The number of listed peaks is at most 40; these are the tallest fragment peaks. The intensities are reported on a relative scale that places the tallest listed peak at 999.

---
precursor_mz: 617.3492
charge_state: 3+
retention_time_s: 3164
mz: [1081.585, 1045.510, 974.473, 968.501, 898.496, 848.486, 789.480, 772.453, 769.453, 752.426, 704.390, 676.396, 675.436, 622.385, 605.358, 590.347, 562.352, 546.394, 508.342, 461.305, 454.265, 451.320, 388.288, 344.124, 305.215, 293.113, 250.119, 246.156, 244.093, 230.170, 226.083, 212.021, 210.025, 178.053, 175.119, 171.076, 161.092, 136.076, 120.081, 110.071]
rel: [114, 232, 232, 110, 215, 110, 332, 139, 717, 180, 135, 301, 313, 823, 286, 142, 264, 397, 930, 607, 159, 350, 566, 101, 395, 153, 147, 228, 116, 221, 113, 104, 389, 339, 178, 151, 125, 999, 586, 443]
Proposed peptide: IK[TMTpro]ENYEFNGK[TMTpro]
Confidence: confident, 99%
Formula: C72[13C]14H134N16[15N]4O24
Calculated mass: 1849.0231 Da
Intensity explained: 62%
Cleavages seen: 8 of 9
Protein: Long-chain fatty acid transport protein 2 (Slc27a2, O35488)
Organism: Mus musculus
Neutral mass: 1849.026 Da
Matched peaks: 120.081 -> imm F; 136.076 -> imm Y; 226.083 -> internal EN-H2O; 244.093 -> internal EN; 293.113 -> internal YE; 305.215 -> cleaved tag; 451.320 -> y1; 508.342 -> y2; 546.394 -> b2; 562.352 -> internal K[TMTpro]E; 605.358 -> y3-NH3; 622.385 -> y3; 675.436 -> b3; 676.396 -> internal K[TMTpro]EN; 752.426 -> y4-NH3; 769.453 -> y4; 772.453 -> b4-NH3; 789.480 -> b4; 898.496 -> y5; 1081.585 -> b6

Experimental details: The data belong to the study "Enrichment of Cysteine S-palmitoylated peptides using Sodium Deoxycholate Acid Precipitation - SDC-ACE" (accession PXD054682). Species listed for the study: Acyrthosiphon pisum and Mus musculus. Conditions of this sample: material: tissue membrane protein fraction (pooled TMT mix of six tissues); tmt channels: kidney, heart, brain, liver, brown adipose tissue, white adipose tissue (2 replicates each), tissue mixture; extract: SDC-ACE enriched de-palmitoylated peptides; method: TMTpro labelling, high pH RP fractionation, Orbitrap Exploris 480, HCD; fraction: high pH fraction 04. The enzyme used for digestion was trypsin. MS2 fragmentation method: HCD.